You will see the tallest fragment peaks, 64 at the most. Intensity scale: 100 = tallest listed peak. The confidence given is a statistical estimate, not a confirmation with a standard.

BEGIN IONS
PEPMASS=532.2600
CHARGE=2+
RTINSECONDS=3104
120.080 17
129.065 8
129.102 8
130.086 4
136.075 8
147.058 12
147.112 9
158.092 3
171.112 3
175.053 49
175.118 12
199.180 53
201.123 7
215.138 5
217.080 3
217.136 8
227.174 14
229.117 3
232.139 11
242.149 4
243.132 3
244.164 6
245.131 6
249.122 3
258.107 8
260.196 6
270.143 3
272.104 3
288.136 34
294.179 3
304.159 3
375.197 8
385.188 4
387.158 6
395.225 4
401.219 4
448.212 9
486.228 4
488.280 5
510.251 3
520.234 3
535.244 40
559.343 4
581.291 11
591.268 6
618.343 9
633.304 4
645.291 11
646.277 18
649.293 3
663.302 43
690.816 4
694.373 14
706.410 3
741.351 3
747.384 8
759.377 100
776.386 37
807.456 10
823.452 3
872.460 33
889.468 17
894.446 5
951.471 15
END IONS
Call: [Carbamyl]-MLLQSSEGR
Estimated confidence: 99%
PTMs: carbamylation on the N-terminus; Chemical formula: C42H74N14O16S; Calculated monoisotopic mass: 1062.5128 Da; Mass error: -6.9 ppm; Backbone bonds with an ion: 7 of 8; Protein match: U5 small nuclear ribonucleoprotein 200 kDa helicase (SNRNP200, O75643); Location: 1367-1375; Species: Homo sapiens; Neutral mass: 1062.505 Da; Stretches of unproven order: S6-E7
Identified fragments:
175.118 → y1
232.139 → y2
448.212 → y4
535.244 → y5
663.302 → y6
776.386 → y7
889.468 → y8
175.053 → b1
288.136 → b2
401.219 → b3
158.092 → y1-NH3
645.291 → y6-H2O
646.277 → y6-NH3
147.058 → a1
199.180 → int. LL-CO
217.080 → int. SE
227.174 → int. LL
242.149 → int. LQ

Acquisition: Species of origin: Homo sapiens. Proteolytic enzyme: trypsin. MS/MS fragmentation: HCD.